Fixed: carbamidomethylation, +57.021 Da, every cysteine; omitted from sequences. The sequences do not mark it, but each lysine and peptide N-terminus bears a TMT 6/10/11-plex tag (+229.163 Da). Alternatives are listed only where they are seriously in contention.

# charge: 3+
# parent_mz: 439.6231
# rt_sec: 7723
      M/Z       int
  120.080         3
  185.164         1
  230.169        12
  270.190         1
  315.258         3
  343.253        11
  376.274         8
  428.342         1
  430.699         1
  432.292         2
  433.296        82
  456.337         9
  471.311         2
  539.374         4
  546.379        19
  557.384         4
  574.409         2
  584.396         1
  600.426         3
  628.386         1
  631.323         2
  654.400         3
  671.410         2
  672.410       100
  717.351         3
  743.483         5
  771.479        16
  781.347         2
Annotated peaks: y1 376.27, y2 433.30, y3 546.38, b1 343.25, b2 456.34, b3 557.38, b4 672.41, b5 771.48, b3-H2O 539.37, b4-H2O 654.40, a1 315.26, a2 428.34, a5 743.48, cleaved tag 230.17
Best candidate: LLTDVIGK
Confidence in the match: 99%
Runners-up: n/a
Modified residues: only the fixed ones
Error: -0.5 ppm
Intensity explained: 91%
Bond coverage: 7 of 7
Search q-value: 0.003
Taxon: Felis catus

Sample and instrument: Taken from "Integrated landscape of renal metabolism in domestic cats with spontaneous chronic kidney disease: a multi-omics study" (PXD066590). Species: Felis catus. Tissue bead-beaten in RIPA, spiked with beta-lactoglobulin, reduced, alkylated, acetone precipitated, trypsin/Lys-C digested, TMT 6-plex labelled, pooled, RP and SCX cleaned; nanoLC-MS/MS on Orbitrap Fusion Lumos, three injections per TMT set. Recorded for this sample: material: kidney cortex. Digestion of the proteins employed trypsin. For these measurements the instrument was Orbitrap Fusion Lumos.